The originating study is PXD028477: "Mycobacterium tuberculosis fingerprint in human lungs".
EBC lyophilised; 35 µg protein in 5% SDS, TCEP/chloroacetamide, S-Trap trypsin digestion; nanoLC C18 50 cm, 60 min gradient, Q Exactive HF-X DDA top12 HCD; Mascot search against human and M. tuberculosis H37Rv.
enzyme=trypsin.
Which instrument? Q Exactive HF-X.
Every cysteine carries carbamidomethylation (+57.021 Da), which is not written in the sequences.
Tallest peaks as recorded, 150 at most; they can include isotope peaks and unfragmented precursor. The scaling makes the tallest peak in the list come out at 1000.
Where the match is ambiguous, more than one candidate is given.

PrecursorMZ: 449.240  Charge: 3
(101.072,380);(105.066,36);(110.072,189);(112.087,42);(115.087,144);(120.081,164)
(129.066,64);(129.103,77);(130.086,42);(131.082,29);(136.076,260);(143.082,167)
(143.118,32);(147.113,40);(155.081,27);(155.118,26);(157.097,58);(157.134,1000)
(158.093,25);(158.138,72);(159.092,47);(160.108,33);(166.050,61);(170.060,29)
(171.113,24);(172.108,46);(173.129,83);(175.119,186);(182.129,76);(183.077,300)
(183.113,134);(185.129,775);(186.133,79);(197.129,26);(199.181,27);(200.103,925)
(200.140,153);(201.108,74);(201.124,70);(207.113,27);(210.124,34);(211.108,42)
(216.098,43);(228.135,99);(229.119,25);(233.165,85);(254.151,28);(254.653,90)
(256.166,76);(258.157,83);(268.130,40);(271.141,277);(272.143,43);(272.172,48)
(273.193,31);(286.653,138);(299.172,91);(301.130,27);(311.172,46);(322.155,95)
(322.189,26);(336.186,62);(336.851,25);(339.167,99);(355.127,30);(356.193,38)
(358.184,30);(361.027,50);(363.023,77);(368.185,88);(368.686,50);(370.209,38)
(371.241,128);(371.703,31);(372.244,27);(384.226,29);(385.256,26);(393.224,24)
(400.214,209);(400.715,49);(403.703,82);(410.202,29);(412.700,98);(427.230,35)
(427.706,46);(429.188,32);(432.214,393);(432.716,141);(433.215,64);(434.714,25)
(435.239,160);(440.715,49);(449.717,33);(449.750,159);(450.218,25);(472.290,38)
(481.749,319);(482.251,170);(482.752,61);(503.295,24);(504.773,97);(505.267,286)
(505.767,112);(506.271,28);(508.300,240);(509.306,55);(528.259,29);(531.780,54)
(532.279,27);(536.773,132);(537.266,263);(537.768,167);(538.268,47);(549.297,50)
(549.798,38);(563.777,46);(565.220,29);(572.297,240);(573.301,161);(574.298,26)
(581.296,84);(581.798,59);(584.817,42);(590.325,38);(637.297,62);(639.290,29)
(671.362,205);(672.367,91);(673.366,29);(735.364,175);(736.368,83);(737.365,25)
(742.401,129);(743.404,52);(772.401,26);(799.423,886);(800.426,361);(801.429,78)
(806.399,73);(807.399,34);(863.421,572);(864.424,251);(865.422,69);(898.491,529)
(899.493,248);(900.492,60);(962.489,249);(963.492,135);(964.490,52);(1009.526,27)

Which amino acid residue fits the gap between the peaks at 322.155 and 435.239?
Taking the difference yields 113.084, in agreement with leucine or isoleucine (L/I), residue mass 113.084.

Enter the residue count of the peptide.
12 residues long.

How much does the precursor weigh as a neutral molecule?
1344.698 Da, which is the difference m/z − 1.00728 multiplied by 3.

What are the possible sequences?
1) LAAQVGAYHLM(ox)R: 0.99

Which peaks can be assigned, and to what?
175.119 y1; 322.155 y2; 435.239 y3; 572.297 y4; 286.653 y4^2; 735.364 y5; 368.185 y5^2; 806.399 y6; 403.703 y6^2; 863.421 y7; 432.214 y7^2; 962.489 y8; 481.749 y8^2; 581.296 y10^2; 185.129 b2; 256.166 b3; 384.226 b4; 158.093 y1-NH3; 258.157 y2-CH4SO; 371.241 y3-CH4SO; 508.300 y4-CH4SO; 254.653 y4-CH4SO^2; 671.362 y5-CH4SO; 336.186 y5-CH4SO^2; 742.401 y6-CH4SO; 371.703 y6-CH4SO^2; 799.423 y7-CH4SO; 400.214 y7-CH4SO^2; 898.491 y8-CH4SO; 449.750 y8-CH4SO^2; 537.266 y9-NH3^2; 549.297 y10-CH4SO^2; 157.134 a2; 228.135 internal VGA; 271.141 internal AAQ; 299.172 internal AQV; 356.193 internal AQVG; 370.209 internal AAQV; 429.188 internal GAYH; 101.072 imm Q; 110.072 imm H; 112.087 imm R-NH3; 136.076 imm Y; 158.138 a2 iso1; 186.133 b2 iso1; 272.143 internal AAQ iso1; 368.686 y5^2 iso1; 372.244 y3-CH4SO iso1; 400.715 y7-CH4SO^2 iso1; 432.716 y7^2 iso1; 433.215 y7^2 iso2; 482.251 y8^2 iso1; 482.752 y8^2 iso2; 509.306 y4-CH4SO iso1; 537.768 y9-NH3^2 iso1; 538.268 y9-NH3^2 iso2; 549.798 y10-CH4SO^2 iso1; 573.301 y4 iso1; 581.798 y10^2 iso1; 672.367 y5-CH4SO iso1; 673.366 y5-CH4SO iso2; 736.368 y5 iso1; 737.365 y5 iso2; 743.404 y6-CH4SO iso1; 800.426 y7-CH4SO iso1; 801.429 y7-CH4SO iso2; 807.399 y6 iso1; 864.424 y7 iso1; 865.422 y7 iso2; 899.493 y8-CH4SO iso1; 900.492 y8-CH4SO iso2; 963.492 y8 iso1; 964.490 y8 iso2

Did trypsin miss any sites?
Missed cleavages: none.

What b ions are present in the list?
b2, b3 and b4.

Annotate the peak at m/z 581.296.
The identity of the m/z 581.296 peak is y10^2: the last 10 residues (AQVGAYHLMR), charge 2+.

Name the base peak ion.
m/z 157.134, ion a2, the first 2 residues (LA), charge 1+, minus CO.